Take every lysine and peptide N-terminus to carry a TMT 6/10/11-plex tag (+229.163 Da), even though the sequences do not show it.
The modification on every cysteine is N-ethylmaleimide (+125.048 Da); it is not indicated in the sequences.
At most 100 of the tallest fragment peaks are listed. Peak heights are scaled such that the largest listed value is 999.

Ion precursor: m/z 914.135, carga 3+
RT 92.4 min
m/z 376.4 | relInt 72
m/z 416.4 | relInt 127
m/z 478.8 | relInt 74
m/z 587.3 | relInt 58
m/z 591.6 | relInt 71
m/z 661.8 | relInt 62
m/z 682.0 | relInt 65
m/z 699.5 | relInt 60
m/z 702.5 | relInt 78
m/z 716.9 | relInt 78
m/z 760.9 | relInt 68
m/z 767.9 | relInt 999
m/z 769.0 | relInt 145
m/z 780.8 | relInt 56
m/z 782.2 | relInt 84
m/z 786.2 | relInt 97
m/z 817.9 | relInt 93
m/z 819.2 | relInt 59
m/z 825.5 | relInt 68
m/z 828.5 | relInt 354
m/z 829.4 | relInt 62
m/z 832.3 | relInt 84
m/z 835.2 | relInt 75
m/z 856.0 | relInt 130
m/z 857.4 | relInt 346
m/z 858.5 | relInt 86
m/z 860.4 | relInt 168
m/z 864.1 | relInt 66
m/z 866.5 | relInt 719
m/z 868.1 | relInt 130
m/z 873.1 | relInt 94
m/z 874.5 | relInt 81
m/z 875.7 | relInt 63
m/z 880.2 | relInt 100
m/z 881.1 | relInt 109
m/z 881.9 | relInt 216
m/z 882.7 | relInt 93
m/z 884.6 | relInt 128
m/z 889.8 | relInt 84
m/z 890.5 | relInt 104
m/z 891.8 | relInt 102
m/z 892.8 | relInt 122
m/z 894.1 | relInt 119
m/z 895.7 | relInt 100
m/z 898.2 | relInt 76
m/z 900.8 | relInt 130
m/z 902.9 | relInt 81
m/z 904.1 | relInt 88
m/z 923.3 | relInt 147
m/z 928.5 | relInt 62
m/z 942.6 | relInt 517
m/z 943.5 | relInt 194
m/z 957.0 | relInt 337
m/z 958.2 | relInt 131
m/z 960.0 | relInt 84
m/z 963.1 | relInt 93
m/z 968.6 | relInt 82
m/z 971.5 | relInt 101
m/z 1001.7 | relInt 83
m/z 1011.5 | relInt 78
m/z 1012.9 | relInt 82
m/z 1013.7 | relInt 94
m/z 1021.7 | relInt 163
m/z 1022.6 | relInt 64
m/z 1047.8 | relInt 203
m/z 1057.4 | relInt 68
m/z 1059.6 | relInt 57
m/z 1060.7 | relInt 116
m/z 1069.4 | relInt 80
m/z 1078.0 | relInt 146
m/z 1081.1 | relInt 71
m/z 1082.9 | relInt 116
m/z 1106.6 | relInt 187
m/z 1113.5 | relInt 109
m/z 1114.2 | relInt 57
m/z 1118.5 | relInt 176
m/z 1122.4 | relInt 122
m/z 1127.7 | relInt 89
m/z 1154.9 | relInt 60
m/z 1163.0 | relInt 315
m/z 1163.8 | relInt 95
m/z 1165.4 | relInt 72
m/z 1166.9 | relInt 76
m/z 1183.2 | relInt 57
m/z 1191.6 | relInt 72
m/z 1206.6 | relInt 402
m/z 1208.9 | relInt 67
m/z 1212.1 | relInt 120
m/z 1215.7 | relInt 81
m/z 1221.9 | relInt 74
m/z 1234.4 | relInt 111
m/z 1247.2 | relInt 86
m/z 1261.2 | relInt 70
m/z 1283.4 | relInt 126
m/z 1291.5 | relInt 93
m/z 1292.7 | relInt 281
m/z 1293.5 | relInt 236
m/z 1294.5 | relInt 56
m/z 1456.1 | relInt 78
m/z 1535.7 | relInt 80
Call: ADVLNDAYDSANRYDELVAGALR - very strong
PTMs: only the fixed ones | Chemical formula: C115[13C]4H187N32[15N]O41 | Backbone bonds with an ion: 12 of 22 | Protein match: Nesprin-2 (Syne2, Q6ZWQ0) | Organism: Mus musculus
Peak labels:
y14^2 767.9
y17^2 942.6
b9 1206.6
y8 828.5
b6 857.4
b15^2 957.0
y21^2 or b19^2 1163.0
y9 943.5
y10 1106.6
b16^2 1021.7
b17^2 1078.0
y4 or b2 416.4
y20^2 1113.5
b14-H2O^2 890.5
b13^2 817.9
b18^2 1127.7
b6+i 858.5
b20^2 1191.6
y15^2 825.5
y8+i 829.4
b7 928.5
y7 699.5

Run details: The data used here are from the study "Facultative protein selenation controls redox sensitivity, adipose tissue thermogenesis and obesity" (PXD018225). Organism(s): Mus musculus. The proteins had been digested by trypsin. Acquisition: CID on LTQ Orbitrap Velos. Fragment masses are of low resolution, good to about 0.5 m/z.